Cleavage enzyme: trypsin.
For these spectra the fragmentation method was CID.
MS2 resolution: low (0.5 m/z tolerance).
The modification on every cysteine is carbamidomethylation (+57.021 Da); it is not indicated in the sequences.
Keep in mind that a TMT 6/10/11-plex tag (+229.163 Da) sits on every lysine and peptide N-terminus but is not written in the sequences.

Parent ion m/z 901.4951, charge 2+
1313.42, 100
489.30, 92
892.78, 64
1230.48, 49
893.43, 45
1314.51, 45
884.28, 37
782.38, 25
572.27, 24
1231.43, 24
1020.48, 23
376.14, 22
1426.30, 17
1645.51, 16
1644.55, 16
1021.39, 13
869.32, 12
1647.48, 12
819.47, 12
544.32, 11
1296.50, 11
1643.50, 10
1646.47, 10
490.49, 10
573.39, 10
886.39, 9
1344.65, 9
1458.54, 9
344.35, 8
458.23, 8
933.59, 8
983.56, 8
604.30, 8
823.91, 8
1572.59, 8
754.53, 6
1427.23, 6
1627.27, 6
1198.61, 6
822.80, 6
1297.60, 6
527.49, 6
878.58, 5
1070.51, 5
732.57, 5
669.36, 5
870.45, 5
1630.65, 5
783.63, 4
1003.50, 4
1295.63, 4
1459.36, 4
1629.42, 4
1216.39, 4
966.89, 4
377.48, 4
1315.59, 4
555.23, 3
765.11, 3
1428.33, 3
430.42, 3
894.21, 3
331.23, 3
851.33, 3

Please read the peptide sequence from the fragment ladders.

Charge 2+ and m/z 901.4951 put the neutral mass of the precursor at 1800.976 Da.

With water plus a proton (19.018) as the starting point, the y ladder from the C-terminus reads:
y1 376.14: +357.12 = K(+229.16)
y2 489.30: +113.16 = L/I
y3 604.30: +115.00 = D
y4 732.57: +128.27 = Q
y5 819.47: +86.90 = S
y6 933.59: +114.12 = N
y7 1020.48: +86.89 = S
y9 1230.48: +210.00 = a gap (could be L/I + P, in either order)
y10 1344.65: +114.17 = N
y11 1458.54: +113.89 = N
Subtracting the last y ion from MH+: 343.44 = N with the terminal +229.16

b ladder from the N-terminus, baseline proton = 1.007:
b1 344.35: +343.34 = N with the terminal +229.16
b2 458.23: +113.88 = N
b3 572.27: +114.04 = N
b4 669.36: +97.09 = P
b5 782.38: +113.02 = L/I
b6 869.32: +86.94 = S
b7 983.56: +114.24 = N
b8 1070.51: +86.95 = S
b9 1198.61: +128.10 = Q
b10 1313.42: +114.81 = D
The last b ion falls 470.55 short of MH+ minus water, which corresponds to a gap (could be K(+229.16) + L/I, in either order)

The spectrum is assigned to NNNPISNSQDIK, calculated mass 1800.974 Da. Note that the steps do not separate L from I.

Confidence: almost certain, 99%
Assigned peaks:
m/z 376.14: y1 +K
m/z 489.30: y2 +I
m/z 604.30: y3 +D
m/z 732.57: y4 +Q
m/z 819.47: y5 +S
m/z 933.59: y6 +N
m/z 1020.48: y7 +S
m/z 1230.48: y9 +PI
m/z 1344.65: y10 +N
m/z 1458.54: y11 +N
m/z 344.35: b1 +N
m/z 458.23: b2 +N
m/z 572.27: b3 +N
m/z 669.36: b4 +P
m/z 782.38: b5 +I
m/z 869.32: b6 +S
m/z 983.56: b7 +N
m/z 1070.51: b8 +S
m/z 1198.61: b9 +Q
m/z 1313.42: b10 +D
m/z 1003.50: y7-NH3
m/z 555.23: b3-NH3
m/z 851.33: b6-H2O
m/z 1295.63: b10-H2O
m/z 1296.50: b10-NH3
m/z 544.32: a3
m/z 754.53: a5
m/z 892.78: precursor-H2O++
m/z 893.43: precursor-NH3++
m/z 490.49: y2 iso1
m/z 573.39: b3 iso1
m/z 870.45: b6 iso1
m/z 1021.39: y7 iso1
m/z 1231.43: y9 iso1
m/z 1297.60: b10-NH3 iso1
m/z 1314.51: b10 iso1
m/z 1459.36: y11 iso1